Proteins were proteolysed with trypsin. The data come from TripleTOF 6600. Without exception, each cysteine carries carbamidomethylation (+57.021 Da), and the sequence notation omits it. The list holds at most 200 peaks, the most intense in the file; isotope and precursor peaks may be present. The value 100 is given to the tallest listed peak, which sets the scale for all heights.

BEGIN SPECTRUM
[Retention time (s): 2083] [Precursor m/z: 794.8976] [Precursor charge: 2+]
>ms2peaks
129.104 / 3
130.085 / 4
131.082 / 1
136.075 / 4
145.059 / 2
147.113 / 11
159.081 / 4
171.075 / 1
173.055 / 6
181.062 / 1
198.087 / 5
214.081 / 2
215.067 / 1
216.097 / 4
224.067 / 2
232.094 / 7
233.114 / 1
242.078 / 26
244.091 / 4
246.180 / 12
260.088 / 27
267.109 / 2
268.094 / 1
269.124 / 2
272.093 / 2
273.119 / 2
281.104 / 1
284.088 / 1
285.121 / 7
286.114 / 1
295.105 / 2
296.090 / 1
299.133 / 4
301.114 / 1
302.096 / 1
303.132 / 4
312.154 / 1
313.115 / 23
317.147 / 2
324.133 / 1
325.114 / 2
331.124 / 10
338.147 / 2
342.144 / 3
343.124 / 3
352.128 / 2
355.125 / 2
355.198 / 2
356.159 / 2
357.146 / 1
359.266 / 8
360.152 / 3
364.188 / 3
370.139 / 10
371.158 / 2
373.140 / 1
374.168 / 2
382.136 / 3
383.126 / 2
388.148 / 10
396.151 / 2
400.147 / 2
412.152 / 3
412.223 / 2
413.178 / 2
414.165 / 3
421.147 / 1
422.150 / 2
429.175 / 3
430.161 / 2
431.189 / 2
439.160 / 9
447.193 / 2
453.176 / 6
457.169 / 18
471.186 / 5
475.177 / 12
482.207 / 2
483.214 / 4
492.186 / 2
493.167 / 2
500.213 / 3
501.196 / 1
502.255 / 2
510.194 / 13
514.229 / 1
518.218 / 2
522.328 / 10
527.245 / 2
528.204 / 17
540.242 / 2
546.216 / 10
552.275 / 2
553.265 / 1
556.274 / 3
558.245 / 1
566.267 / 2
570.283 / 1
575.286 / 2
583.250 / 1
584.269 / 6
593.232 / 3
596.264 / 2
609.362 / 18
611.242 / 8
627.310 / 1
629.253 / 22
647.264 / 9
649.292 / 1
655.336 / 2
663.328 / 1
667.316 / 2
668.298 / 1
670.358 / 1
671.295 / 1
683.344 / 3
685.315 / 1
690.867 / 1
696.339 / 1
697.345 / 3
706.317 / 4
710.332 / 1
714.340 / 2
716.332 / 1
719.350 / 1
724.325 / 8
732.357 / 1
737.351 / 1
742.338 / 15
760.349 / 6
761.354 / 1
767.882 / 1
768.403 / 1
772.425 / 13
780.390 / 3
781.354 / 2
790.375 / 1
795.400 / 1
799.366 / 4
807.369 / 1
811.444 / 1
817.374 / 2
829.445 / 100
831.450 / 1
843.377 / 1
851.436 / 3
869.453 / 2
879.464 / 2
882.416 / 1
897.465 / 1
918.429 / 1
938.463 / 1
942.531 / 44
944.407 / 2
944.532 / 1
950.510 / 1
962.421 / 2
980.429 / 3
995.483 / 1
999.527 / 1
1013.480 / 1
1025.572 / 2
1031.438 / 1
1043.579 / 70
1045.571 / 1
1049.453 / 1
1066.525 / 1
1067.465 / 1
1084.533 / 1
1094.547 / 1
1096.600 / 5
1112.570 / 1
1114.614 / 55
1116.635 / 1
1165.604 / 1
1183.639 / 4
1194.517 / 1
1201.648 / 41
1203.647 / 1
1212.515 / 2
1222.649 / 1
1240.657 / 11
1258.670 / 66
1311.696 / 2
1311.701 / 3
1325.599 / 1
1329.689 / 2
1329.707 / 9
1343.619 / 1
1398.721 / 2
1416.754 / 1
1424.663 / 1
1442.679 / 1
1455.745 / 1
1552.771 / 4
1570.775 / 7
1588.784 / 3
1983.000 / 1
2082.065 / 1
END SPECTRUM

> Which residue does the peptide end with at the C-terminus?
The residue is lysine (K).

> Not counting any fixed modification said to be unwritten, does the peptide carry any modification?
No modifications to list.

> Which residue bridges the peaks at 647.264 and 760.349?
The difference is 113.085, which corresponds to leucine or isoleucine (L/I), residue mass 113.084.

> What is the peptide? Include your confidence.
1. DGSAGSATIGYSYLVK [very strong, 99%]

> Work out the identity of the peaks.
129.104 [y1-H2O+]; 130.085 [y1-NH3+]; 136.075 [imm. Y]; 145.059 [a2+]; 147.113 [y1+]; 173.055 [b2+]; 198.087 [internal-GSA-H2O]; 216.097 [internal-GSA]; 232.094 [a3+]; 242.078 [b3-H2O+]; 246.180 [y2+]; 260.088 [b3+]; 273.119 [internal-GSAG]; 303.132 [a4+]; 313.115 [b4-H2O+]; 317.147 [internal-GSAT]; 331.124 [b4+]; 359.266 [y3+]; 360.152 [a5+]; 364.188 [internal-SYL]; 370.139 [b5-H2O+]; 388.148 [b5+]; 414.165 [internal-YSY]; 457.169 [b6-H2O+]; 471.186 [internal-GYSY]; 475.177 [b6+]; 518.218 [a7+]; 522.328 [y4+]; 528.204 [b7-H2O+]; 546.216 [b7+]; 609.362 [y5+]; 629.253 [b8-H2O+]; 647.264 [b8+]; 732.357 [a9+]; 742.338 [b9-H2O+]; 760.349 [b9+]; 761.354 [b9+ isotope]; 772.425 [y6+]; 799.366 [b10-H2O+]; 811.444 [y7-H2O+]; 817.374 [b10+]; 829.445 [y7+]; 942.531 [y8+]; 962.421 [b11-H2O+]; 980.429 [b11+]; 1025.572 [y9-H2O+]; 1043.579 [y9+]; 1049.453 [b12-H2O+]; 1067.465 [b12+]; 1096.600 [y10-H2O+]; 1114.614 [y10+]; 1183.639 [y11-H2O+]; 1201.648 [y11+]; 1212.515 [b13-H2O+]; 1240.657 [y12-H2O+]; 1258.670 [y12+]; 1311.696 [y13-H2O+]; 1325.599 [b14-H2O+]; 1329.707 [y13+]; 1343.619 [b14+]; 1398.721 [y14-H2O+]; 1424.663 [b15-H2O+]; 1442.679 [b15+]; 1455.745 [y15-H2O+]; 1588.784 [precursor+]